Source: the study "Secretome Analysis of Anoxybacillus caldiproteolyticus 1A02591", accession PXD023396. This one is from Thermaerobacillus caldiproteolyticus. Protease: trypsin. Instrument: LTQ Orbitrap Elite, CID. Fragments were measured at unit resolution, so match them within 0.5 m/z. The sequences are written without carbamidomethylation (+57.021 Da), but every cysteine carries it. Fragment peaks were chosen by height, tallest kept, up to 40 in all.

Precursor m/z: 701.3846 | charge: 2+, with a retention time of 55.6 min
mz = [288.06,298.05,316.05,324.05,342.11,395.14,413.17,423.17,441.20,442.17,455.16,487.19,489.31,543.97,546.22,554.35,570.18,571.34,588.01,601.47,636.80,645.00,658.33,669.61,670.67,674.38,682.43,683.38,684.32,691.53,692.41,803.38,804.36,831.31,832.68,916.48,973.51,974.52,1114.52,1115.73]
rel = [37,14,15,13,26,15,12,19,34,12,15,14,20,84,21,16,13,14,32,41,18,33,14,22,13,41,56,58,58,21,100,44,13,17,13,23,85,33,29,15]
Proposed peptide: LSDIGLEKEEIR
Confidence: 0.99
Other possibilities: none in contention
Mods: none; Elemental formula: C60H104N16O22; Error: +2.5 ppm; Explained intensity: 55%; Bond coverage: 9 of 11; Neutral mass: 1400.755 Da; Order not fixed by the main ion series: I11-R12
Fragment ions:
a3 or y2 288.06
b3-H2O 298.05
b3 316.05
y8^2 487.19
y9^2 543.97
y4 546.22
a6 571.34
y10^2 601.47
y11^2 645.00
y5 674.38
precursor-H2O^2 692.41
y6 803.38
y6 isotope 804.36
y7 916.48
y8 973.51
y8 isotope 974.52
b10 1114.52